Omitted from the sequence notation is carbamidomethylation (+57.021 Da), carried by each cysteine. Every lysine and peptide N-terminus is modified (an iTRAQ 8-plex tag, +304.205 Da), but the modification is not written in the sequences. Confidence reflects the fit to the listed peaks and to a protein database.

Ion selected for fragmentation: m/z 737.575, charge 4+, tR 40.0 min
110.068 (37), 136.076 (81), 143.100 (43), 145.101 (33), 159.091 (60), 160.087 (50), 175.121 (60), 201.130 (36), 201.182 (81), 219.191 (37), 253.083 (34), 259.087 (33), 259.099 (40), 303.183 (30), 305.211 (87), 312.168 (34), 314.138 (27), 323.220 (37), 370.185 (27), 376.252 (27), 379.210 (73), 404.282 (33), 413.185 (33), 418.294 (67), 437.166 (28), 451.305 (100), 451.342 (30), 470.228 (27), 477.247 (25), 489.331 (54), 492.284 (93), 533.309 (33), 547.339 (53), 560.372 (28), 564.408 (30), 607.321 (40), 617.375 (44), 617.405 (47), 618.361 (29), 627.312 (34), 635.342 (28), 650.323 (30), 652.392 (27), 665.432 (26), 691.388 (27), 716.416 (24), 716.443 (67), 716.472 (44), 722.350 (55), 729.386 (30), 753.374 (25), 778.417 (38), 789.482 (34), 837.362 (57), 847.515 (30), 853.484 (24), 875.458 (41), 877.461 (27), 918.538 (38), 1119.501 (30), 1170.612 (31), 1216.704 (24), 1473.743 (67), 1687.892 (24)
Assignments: 175.121: y1 +R, 379.210: y3 +GF, 492.284: y4 +L, 607.321: y5 +D, 722.350: y6 +D, 837.362: y7 +D, 418.294: b1 +L, 489.331: b2 +A, 716.472: b4 +QV, 847.515: b5 +M, 918.538: b6 +A, 305.211: whole tag
Plausible peptides:
1. LAQVMASQTADDDDDDDDDDLGFR (90%)
Matched intensity: 26%
Backbone bonds with an ion: 11 of 23
Neutral mass: 2946.271 Da
Order not fixed by the main ion series: Q3-V4, S7-D17, G22-F23

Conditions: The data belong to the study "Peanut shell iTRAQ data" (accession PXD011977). Material from Arachis hypogaea was analysed. Enzyme used for proteolysis: trypsin. The mass spectrometer was TripleTOF 5600.